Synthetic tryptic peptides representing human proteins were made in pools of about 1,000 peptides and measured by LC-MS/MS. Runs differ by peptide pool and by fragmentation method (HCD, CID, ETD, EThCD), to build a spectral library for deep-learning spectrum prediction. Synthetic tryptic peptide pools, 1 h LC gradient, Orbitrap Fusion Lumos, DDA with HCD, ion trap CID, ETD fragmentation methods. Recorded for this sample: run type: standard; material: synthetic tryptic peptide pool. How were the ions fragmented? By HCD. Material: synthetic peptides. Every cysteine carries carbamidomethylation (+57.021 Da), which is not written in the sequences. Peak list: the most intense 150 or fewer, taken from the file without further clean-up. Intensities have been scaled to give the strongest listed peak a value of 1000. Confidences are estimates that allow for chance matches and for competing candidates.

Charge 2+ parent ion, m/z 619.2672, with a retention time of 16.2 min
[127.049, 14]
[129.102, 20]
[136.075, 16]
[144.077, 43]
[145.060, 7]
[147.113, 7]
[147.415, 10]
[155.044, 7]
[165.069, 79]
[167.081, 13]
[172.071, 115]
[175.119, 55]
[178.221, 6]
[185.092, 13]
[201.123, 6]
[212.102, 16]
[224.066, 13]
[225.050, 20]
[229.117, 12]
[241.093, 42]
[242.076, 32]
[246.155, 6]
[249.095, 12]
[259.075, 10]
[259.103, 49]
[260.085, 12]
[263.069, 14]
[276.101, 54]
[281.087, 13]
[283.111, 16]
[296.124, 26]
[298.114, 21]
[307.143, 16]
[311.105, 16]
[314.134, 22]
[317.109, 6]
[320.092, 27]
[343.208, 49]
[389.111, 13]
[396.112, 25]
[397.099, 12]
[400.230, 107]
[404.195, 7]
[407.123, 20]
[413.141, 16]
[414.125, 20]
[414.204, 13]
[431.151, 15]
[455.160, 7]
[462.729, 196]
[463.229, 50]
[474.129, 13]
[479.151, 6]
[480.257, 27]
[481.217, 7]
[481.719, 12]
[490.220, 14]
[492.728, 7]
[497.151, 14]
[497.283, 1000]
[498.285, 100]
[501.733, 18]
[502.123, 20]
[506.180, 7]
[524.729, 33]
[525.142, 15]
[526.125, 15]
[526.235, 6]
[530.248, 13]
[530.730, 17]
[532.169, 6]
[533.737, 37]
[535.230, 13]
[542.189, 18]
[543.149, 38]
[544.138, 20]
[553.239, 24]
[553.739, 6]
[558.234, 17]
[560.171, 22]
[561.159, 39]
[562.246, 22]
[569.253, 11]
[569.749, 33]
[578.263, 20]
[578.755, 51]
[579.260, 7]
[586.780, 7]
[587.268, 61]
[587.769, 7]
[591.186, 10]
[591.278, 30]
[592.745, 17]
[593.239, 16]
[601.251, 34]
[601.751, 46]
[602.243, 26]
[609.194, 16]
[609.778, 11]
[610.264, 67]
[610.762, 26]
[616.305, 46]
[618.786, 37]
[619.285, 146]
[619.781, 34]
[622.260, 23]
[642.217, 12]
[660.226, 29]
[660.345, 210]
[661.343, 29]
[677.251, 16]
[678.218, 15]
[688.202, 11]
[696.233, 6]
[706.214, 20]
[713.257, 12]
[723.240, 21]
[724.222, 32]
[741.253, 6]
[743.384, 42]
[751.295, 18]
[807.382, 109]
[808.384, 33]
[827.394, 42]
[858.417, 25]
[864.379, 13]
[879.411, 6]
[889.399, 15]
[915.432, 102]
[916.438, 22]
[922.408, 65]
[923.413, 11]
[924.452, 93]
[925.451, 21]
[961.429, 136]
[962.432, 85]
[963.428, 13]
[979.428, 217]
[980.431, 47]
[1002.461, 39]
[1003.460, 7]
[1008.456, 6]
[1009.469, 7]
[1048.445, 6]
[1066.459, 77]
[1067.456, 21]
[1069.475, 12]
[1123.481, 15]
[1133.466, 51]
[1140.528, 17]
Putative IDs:
  NGSGDM[Oxidation]YPGPAR, 99%
Mods: oxidation on M6 | Formula: C50H76N16O19S | Theoretical neutral mass: 1236.5193 Da | Mass error: +0.4 ppm | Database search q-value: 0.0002
Assigned peaks:
497.283 → y5
979.428 → y9
660.345 → y6
172.071 → b2
807.382 → y7
400.230 → y4
915.432 → y9-CH4SO
498.285 → y5 isotope
1066.459 → y10
610.264 → p-H2O++
922.408 → y8
587.268 → p-CH4SO++
175.119 → y1
259.103 → b3
343.208 → y3
980.431 → y9 isotope
144.077 → a2
241.093 → b3-H2O
743.384 → y7-CH4SO
1002.461 → y10-CH4SO
561.159 → b6-NH3
533.737 → y10++
524.729 → y10-H2O++
808.384 → y7 isotope
242.076 → b3-NH3
724.222 → b7-NH3
661.343 → y6 isotope
320.092 → int GDM[Oxidation]
480.257 → y5-NH3
610.762 → p-H2O++ isotope
858.417 → y8-CH4SO
553.239 → y11-H2O++
916.438 → y9-CH4SO isotope
560.171 → b6-H2O
562.246 → y11++
1067.456 → y10 isotope
298.114 → b4-H2O
723.240 → b7-H2O
407.123 → int SGDM[Oxidation]
414.125 → b5-NH3
501.733 → y10-CH4SO++
283.111 → int M[Oxidation]Y-CO
677.251 → b7-CH4SO
311.105 → int M[Oxidation]Y
413.141 → b5-H2O
136.075 → immonium Y
1123.481 → y11
431.151 → b5
263.069 → int DM[Oxidation]
127.049 → int GS-H2O
490.220 → y9++
530.248 → y11-CH4SO++
713.257 → a7
260.085 → int SGD
923.413 → y8 isotope
481.217 → y9-H2O++
404.195 → y7++
1003.460 → y10-CH4SO isotope
587.769 → p-CH4SO++ isotope
155.044 → b2-NH3
145.060 → int GS
317.109 → int GSGD
1048.445 → y10-H2O
741.253 → b7
246.155 → y2
553.739 → y11-H2O++ isotope